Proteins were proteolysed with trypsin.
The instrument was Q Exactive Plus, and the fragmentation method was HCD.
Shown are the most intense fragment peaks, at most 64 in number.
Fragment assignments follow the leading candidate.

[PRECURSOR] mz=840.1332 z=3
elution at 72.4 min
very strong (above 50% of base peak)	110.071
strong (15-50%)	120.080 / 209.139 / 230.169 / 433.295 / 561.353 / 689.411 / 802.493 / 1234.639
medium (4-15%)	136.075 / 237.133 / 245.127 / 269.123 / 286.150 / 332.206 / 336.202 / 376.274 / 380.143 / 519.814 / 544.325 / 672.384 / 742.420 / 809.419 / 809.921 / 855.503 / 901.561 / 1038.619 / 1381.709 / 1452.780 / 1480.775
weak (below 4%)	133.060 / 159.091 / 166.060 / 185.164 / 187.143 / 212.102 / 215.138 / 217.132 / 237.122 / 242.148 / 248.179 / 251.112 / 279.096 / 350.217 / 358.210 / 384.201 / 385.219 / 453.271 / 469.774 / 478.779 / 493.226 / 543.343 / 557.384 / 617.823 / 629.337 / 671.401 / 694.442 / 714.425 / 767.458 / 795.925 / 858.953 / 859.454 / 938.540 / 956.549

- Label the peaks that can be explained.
  376.274 → y1 +K(+229.16)
433.295 → y2 +G
561.353 → y3 +Q
689.411 → y4 +Q
802.493 → y5 +I
901.561 → y6 +V
1038.619 → y7 +H
519.814 → y7^2
286.150 → b2 +ER
385.219 → b3 +V
629.337 → b5 +PF
742.420 → b6 +I
855.503 → b7 +L
956.549 → b8 +T
478.779 → b8^2
1234.639 → b10 +YD
617.823 → b10^2
1381.709 → b11 +F
1480.775 → b12 +V
809.419 → b13^2 +H
858.953 → b14^2 +V
543.343 → y3-H2O
544.325 → y3-NH3
671.401 → y4-H2O
672.384 → y4-NH3
269.123 → b2-NH3
938.540 → b8-H2O
469.774 → b8-H2O^2
714.425 → a6
1452.780 → a12
187.143 → internal LT-CO
209.139 → internal VH-CO
215.138 → internal LT
217.132 → internal PF-CO
237.133 → internal VH
242.148 → internal IQ
245.127 → internal PF
279.096 → internal YD
336.202 → internal VHV
350.217 → internal HVI
358.210 → internal PFI
380.143 → internal TYD
384.201 → internal FVH
493.226 → internal LTYD
110.071 → immonium H
120.080 → immonium F
136.075 → immonium Y
230.169 → tag ion
809.921 → b13^2 M+1
859.454 → b14^2 M+1

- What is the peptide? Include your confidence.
  #1 ERVPFILTYDFVHVIQQGK(+229.16), 98%

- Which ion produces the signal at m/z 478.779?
  The peak at m/z 478.779 is assigned to b8^2, which represents the first 8 residues (ERVPFILT), charge 2+.